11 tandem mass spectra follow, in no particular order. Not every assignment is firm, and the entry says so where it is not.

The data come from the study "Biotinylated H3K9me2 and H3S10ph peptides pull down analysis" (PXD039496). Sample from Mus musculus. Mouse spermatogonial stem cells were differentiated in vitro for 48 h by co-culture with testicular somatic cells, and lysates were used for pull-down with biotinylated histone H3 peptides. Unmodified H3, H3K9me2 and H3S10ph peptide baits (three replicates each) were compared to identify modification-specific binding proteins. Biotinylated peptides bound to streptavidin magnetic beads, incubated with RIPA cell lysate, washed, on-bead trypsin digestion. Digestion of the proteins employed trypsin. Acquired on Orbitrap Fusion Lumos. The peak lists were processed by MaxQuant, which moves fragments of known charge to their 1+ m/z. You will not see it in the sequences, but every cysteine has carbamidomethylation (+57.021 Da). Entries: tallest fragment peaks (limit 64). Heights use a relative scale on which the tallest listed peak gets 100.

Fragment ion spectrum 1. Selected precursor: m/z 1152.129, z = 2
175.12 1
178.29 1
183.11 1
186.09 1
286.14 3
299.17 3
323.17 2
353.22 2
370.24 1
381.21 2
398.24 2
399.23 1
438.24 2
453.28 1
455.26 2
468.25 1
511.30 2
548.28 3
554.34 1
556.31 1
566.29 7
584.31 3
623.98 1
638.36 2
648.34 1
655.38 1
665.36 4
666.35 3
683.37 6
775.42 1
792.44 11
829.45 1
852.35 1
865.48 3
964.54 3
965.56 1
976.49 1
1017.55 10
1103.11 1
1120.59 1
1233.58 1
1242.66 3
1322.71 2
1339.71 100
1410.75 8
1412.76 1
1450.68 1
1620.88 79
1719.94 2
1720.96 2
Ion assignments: y(1) 175.12; y(5) 511.30; y(8) 792.44; y(11) 1017.55; y(13) 1242.66; y(14) 1339.71; y(15) 1410.75; y(17) 1620.88; y(18) 1719.94; b(3) 286.14; b(4) 399.23; b(6) 584.31; b(7) 683.37; b(10) 964.54; y(8)-NH3 775.42; b(4)-H2O 381.21; b(5)-H2O 438.24; b(6)-H2O 566.29; b(7)-H2O 665.36; b(7)-NH3 666.35; a(6) 556.31; a(7) 655.38; int. GQ 186.09; int. LGQ 299.17; int. PPQ 323.17; int. VLGQ 398.24; int. PPQPGA 548.28
Proposed sequence: EGVLGQVPLAPPQPGAPPSPAPAR [0.90]

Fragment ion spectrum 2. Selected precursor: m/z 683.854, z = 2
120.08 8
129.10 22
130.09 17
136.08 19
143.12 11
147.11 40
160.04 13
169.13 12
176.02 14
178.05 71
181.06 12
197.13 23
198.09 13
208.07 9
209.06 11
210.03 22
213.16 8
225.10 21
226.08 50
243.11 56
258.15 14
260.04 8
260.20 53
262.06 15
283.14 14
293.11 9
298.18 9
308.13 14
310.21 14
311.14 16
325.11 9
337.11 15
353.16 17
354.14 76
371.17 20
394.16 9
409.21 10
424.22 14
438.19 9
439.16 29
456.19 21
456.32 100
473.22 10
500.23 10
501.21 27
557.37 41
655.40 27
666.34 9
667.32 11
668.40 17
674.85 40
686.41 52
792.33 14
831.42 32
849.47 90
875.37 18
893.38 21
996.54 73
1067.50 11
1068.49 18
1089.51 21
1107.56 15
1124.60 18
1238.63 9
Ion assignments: y(1) 147.11; y(2) 260.20; y(4) 456.32; y(5) 557.37; y(6) 686.41; y(7) 849.47; y(8) 996.54; y(9) 1124.60; b(2) 243.11; b(3) 371.17; y(1)-H2O 129.10; y(1)-NH3 130.09; y(6)-H2O 668.40; y(9)-NH3 1107.56; b(2)-H2O 225.10; b(2)-NH3 226.08; b(3)-H2O 353.16; b(3)-NH3 354.14; b(4)-H2O 500.23; b(4)-NH3 501.21; b(6)-H2O 792.33; b(7)-H2O 893.38; b(9)-H2O 1089.51; precursor-H2O 2+ 674.85; int. PV-CO 169.13; int. PV 197.13; int. VI 213.16; int. FY-CO 283.14; int. YE 293.11; int. TPV 298.18; int. PVI 310.21; int. FY 311.14; int. YET 394.16; immonium F 120.08; immonium Y 136.08
Proposed sequence: QNQFYETPVIK [0.99]

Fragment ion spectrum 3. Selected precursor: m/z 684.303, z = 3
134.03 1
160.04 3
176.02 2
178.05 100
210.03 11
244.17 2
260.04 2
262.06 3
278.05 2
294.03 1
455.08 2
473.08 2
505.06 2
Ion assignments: -
Proposed sequence: QAQLNQAEFEDQEDETR [0.60]

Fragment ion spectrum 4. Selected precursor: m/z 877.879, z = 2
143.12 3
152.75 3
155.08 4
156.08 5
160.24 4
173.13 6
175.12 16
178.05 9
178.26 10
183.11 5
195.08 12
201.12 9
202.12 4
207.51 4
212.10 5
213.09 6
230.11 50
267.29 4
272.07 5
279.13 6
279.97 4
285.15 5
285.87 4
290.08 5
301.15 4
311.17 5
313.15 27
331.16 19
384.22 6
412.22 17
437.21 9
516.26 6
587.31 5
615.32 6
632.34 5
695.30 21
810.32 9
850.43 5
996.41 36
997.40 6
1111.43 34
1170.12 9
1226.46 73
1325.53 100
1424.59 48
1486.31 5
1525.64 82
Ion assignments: y(1) 175.12; y(3) 437.21; y(5) 695.30; y(6) 810.32; y(7) 996.41; y(8) 1111.43; y(9) 1226.46; y(10) 1325.53; y(11) 1424.59; y(12) 1525.64; b(2) 230.11; b(3) 331.16; b(2)-H2O 212.10; b(2)-NH3 213.09; b(3)-H2O 313.15; b(4)-H2O 412.22; a(2) 202.12; int. TV-CO 173.13; int. TV-H2O 183.11; int. TV 201.12
Proposed sequence: TQTVVDDWDEEFDR [0.99]

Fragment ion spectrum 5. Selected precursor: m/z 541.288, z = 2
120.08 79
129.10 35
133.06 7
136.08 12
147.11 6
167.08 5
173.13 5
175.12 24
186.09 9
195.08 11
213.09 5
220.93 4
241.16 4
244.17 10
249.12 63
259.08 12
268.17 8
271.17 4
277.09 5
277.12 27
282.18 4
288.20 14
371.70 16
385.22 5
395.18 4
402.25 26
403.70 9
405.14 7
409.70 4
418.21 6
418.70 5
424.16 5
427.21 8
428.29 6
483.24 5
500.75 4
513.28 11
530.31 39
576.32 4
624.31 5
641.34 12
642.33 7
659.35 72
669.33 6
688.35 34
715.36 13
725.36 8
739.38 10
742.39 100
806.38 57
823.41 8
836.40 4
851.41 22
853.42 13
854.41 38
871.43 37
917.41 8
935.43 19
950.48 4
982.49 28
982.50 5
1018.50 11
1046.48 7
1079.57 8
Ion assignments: y(1) 147.11; y(5) 576.32; y(6) 739.38; y(7) 854.41; y(8) 982.50; b(7) 836.40; b(7) 2+ 418.70; y(1)-H2O 129.10; y(8)-NH3 2+ 483.24; b(7)-H2O 2+ 409.70; immonium Y 136.08
Proposed sequence: VKDYGCIVK [0.90]

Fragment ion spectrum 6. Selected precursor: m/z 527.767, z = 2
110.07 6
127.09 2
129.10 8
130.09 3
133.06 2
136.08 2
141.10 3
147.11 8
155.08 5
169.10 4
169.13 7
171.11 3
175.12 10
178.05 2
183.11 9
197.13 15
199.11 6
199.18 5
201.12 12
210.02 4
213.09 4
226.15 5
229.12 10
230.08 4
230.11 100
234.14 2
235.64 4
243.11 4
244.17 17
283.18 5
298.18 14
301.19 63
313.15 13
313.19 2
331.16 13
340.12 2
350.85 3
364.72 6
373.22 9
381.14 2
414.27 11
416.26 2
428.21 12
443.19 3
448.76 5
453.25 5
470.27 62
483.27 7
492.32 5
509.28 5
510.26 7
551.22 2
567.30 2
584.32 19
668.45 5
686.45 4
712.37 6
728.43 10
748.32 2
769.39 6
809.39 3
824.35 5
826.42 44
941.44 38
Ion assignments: y(1) 175.12; y(3) 373.22; y(4) 470.27; y(5) 584.32; y(6) 712.37; y(7) 769.39; y(8) 826.42; y(9) 941.44; b(2) 229.12; y(4)-NH3 453.25; y(8)-NH3 809.39; a(2) 201.12; int. DGG 230.08; int. GGQ 243.11
Proposed sequence: LDGGQNPPTR [0.99]

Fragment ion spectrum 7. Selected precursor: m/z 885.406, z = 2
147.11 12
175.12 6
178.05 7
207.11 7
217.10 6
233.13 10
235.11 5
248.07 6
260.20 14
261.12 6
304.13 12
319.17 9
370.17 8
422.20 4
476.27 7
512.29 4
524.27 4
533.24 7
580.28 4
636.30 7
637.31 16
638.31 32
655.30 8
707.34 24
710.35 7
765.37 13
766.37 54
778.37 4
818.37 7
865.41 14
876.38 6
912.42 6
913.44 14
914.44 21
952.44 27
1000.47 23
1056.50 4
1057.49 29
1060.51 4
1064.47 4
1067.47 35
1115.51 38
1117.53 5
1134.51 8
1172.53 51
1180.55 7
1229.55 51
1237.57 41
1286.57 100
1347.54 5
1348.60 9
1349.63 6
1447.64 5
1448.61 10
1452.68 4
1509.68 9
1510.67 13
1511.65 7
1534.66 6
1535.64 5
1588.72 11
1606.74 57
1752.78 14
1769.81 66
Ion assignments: y(1) 147.11; y(2) 260.20; y(4) 476.27; y(5) 636.30; y(6) 707.34; y(7) 778.37; y(8) 865.41; y(9) 952.44; y(10) 1067.47; y(11) 1180.55; y(12) 1237.57; y(14) 1452.68; y(15) 1509.68; y(16) 1606.74; b(2) 261.12; b(5) 533.24; b(8) 818.37; b(12) 1134.51; y(13)-NH3 1348.60; y(16)-H2O 1588.72; a(2) 233.13; precursor 1769.81; int. PGSQ 370.17
Proposed sequence: YPGSQGLDSSAACSEIK [0.99]

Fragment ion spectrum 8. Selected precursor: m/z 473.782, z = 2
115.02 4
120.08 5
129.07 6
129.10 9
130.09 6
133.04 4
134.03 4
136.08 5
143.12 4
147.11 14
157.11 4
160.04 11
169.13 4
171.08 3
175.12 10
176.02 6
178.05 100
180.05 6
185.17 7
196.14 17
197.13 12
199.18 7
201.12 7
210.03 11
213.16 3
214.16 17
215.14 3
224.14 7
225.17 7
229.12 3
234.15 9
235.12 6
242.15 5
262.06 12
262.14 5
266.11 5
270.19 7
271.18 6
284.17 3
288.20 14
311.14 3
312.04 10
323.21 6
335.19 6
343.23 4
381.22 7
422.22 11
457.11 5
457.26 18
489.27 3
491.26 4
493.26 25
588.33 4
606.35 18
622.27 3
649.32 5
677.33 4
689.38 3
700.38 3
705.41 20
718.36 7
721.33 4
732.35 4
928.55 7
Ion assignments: y(1) 147.11; y(2) 234.15; y(3) 335.19; y(4) 422.22; y(5) 493.26; y(6) 606.35; y(7) 705.41; b(2) 242.15; y(1)-H2O 129.10; y(1)-NH3 130.09; b(2)-H2O 224.14; b(3)-H2O 323.21; a(2) 214.16
Proposed sequence: QIVIASTSK [0.99]

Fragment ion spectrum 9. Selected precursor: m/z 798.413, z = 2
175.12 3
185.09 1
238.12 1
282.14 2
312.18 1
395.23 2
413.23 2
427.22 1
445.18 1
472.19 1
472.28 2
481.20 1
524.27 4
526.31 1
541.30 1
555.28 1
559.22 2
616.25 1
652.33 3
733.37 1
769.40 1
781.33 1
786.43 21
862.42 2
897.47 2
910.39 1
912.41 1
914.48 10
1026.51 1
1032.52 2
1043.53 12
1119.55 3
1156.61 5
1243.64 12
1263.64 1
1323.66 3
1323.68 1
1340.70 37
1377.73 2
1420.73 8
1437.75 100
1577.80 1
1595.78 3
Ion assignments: y(1) 175.12; y(2) 312.18; y(3) 413.23; y(4) 526.31; y(6) 786.43; y(7) 914.48; y(8) 1043.53; y(9) 1156.61; y(10) 1243.64; y(11) 1340.70; y(12) 1437.75; y(6)-NH3 769.40; y(11)-NH3 1323.66; y(12)-NH3 1420.73; b(3)-H2O 238.12; int. SP 185.09; int. SPP 282.14; int. PPSL 395.23; int. PSLE 427.22; int. PPSLE 524.27; int. PSLEQ 555.28; int. PPSLEQ 652.33
Proposed sequence: ASPPSLEQPYLTHR [0.99]

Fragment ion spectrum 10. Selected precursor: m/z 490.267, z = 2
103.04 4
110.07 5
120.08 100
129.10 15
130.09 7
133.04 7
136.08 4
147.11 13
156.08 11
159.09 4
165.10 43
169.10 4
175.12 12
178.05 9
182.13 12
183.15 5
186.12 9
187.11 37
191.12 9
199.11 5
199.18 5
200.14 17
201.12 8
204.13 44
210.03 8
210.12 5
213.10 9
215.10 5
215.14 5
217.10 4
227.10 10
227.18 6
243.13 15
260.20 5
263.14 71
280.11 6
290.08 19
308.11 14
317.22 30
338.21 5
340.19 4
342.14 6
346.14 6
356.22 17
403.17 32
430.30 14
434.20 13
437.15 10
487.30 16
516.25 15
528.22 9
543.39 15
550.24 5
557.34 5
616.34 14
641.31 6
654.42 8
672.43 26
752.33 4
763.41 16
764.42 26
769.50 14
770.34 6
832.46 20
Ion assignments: y(1) 147.11; y(2) 204.13; y(3) 317.22; y(4) 430.30; y(5) 543.39; y(6) 672.43; y(7) 832.46; b(2) 308.11; b(3) 437.15; b(4) 550.24; y(1)-H2O 129.10; y(1)-NH3 130.09; y(2)-H2O 186.12; y(2)-NH3 187.11; y(6)-H2O 654.42; a(2) 280.11; int. ELL-H2O 338.21; int. ELL 356.22; int. CEL 403.17; int. CELL 516.25; immonium F 120.08; immonium C(cam) 133.04
Proposed sequence: FCELLIGK [0.99]

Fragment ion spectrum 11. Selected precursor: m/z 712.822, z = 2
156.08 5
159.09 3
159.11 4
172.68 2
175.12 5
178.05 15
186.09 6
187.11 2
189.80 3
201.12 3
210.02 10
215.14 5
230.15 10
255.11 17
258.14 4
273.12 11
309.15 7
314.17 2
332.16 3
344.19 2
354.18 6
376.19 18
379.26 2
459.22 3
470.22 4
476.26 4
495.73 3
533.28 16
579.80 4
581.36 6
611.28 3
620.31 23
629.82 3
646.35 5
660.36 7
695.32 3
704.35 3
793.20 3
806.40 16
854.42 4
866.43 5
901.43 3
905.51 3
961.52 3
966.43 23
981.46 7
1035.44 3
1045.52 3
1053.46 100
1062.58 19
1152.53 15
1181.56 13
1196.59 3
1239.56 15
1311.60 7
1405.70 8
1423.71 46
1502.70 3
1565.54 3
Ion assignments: y(1) 175.12; y(4) 476.26; y(5) 533.28; y(6) 620.31; y(7) 806.40; y(8) 966.43; y(9) 1053.46; y(10) 1152.53; y(11) 1239.56; b(2) 186.09; b(3) 273.12; b(5) 459.22; y(9)-H2O 1035.44; y(11)-H2O 2+ 611.28; b(3)-H2O 255.11; b(4)-H2O 354.18; immonium W 159.09
Proposed sequence: ANSVSCWSGPGFR [0.99]